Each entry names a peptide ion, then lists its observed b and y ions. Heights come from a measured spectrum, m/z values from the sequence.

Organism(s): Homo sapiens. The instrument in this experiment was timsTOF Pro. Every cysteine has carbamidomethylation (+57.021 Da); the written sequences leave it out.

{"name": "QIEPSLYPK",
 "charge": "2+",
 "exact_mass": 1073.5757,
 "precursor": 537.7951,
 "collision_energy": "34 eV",
 "peakList": {"242.150": [0.472, "b2"], "244.166": [0.803, "y2"], "407.229": [1.000, "y3"], "520.313": [0.795, "y4"], "704.398": [0.646, "y6"], "833.440": [0.606, "y7"]}}

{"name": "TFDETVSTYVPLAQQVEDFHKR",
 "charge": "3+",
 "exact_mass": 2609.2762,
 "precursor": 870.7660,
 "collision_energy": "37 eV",
 "peakList": {"303.214": [0.348, "y2"], "364.150": [0.342, "b3"], "493.193": [0.248, "b4"], "594.241": [0.211, "b5"], "734.389": [0.801, "y12²⁺"], "780.341": [0.174, "b7"], "783.923": [1.000, "y13²⁺"], "831.411": [0.298, "y6"], "915.979": [0.441, "y15²⁺"], "959.495": [0.988, "y16²⁺"], "1009.029": [0.484, "y17²⁺"], "1059.553": [0.751, "y18²⁺"], "1124.074": [0.677, "y19²⁺"], "1181.587": [0.248, "y20²⁺"], "1257.633": [0.062, "y10"], "1467.770": [0.068, "y12"]}}

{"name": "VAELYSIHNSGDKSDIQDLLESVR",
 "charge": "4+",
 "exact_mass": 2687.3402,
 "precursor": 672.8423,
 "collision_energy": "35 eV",
 "peakList": {"300.155": [0.823, "b3"], "603.346": [1.000, "y5"], "716.430": [0.969, "y6"], "831.457": [0.458, "y7"], "956.972": [0.479, "y17²⁺"], "959.516": [0.604, "y8"]}}

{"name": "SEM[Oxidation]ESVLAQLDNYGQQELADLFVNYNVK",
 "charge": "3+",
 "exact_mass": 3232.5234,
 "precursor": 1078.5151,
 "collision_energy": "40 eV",
 "peakList": {"580.192": [0.838, "b5"], "637.330": [0.467, "y5"], "679.260": [0.581, "b6"], "792.344": [0.448, "b7"], "863.382": [0.086, "b8"], "991.440": [1.000, "b9"], "1104.524": [0.419, "b10"], "1111.578": [0.467, "y9"], "1122.053": [0.829, "y19²⁺"], "1186.082": [0.457, "y20²⁺"], "1221.600": [0.848, "y21²⁺"]}}

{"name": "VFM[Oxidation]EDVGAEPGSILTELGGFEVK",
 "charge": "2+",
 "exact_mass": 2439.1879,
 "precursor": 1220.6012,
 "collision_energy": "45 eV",
 "peakList": {"247.144": [1.000, "b2"], "394.180": [0.430, "b3"], "523.222": [0.529, "b4"], "636.335": [0.496, "y6"], "638.249": [0.521, "b5"], "737.317": [0.554, "b6"], "749.419": [0.446, "y7"], "794.339": [0.669, "b7"], "865.376": [0.264, "b8"], "994.419": [0.785, "b9"], "1091.471": [0.198, "b10"], "1092.594": [0.636, "y10"], "1292.710": [0.678, "y12"], "1446.784": [0.455, "y14"], "1575.826": [0.198, "y15"], "1646.864": [0.074, "y16"]}}

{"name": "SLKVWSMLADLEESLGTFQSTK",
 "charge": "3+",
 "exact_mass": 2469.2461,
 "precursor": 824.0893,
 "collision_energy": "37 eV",
 "peakList": {"335.193": [0.252, "y3"], "428.287": [0.343, "b4"], "463.251": [0.304, "y4"], "473.265": [0.521, "b8²⁺"], "508.784": [0.259, "b9²⁺"], "549.277": [0.273, "y10²⁺"], "566.297": [0.304, "b10²⁺"], "610.320": [0.332, "y5"], "614.366": [0.213, "b5"], "622.839": [0.252, "b11²⁺"], "670.341": [0.339, "y12²⁺"], "687.360": [0.227, "b12²⁺"], "701.398": [0.196, "b6"], "711.367": [0.357, "y6"], "751.882": [0.143, "b13²⁺"], "768.389": [1.000, "y7"], "795.398": [0.122, "b14²⁺"], "819.915": [0.385, "y15²⁺"], "832.439": [0.094, "b7"], "851.940": [0.154, "b15²⁺"], "881.473": [0.434, "y8"], "945.523": [0.248, "b8"], "968.505": [0.458, "y9"], "1016.560": [0.192, "b9"], "1097.547": [0.196, "y10"], "1131.587": [0.402, "b10"], "1226.590": [0.210, "y11"], "1244.671": [0.213, "b11"], "1339.674": [0.343, "y12"], "1373.713": [0.297, "b12"], "1454.701": [0.129, "y13"], "1502.756": [0.136, "b13"]}}

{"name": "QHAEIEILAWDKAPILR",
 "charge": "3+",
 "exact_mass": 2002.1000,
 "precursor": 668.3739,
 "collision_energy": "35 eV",
 "peakList": {"337.162": [0.948, "b3"], "466.204": [0.385, "b4"], "498.340": [0.348, "y4"], "499.793": [1.000, "y8²⁺"], "569.377": [0.511, "y5"], "579.289": [0.074, "b5"], "648.395": [0.578, "y11²⁺"], "697.472": [0.585, "y6"], "708.331": [0.222, "b6"], "712.917": [0.504, "y12²⁺"], "812.499": [0.474, "y7"], "821.415": [0.378, "b7"], "869.499": [0.222, "y15²⁺"], "998.578": [0.489, "y8"], "1005.536": [0.370, "b9"], "1069.615": [0.185, "y9"], "1182.699": [0.452, "y10"]}}

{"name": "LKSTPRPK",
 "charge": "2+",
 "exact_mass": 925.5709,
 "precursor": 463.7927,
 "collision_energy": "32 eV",
 "peakList": {"329.218": [0.186, "b3"], "497.319": [0.371, "y4"], "598.367": [0.419, "y5"], "685.399": [1.000, "y6"], "813.494": [0.431, "y7"]}}

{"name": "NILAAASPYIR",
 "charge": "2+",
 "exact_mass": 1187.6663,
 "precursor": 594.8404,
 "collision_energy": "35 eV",
 "peakList": {"341.218": [0.687, "b3"], "412.255": [0.544, "b4"], "548.319": [0.142, "y4"], "554.330": [0.450, "b6"], "635.351": [0.645, "y5"], "706.388": [0.527, "y6"], "777.425": [0.639, "y7"], "848.462": [1.000, "y8"], "961.547": [0.373, "y9"]}}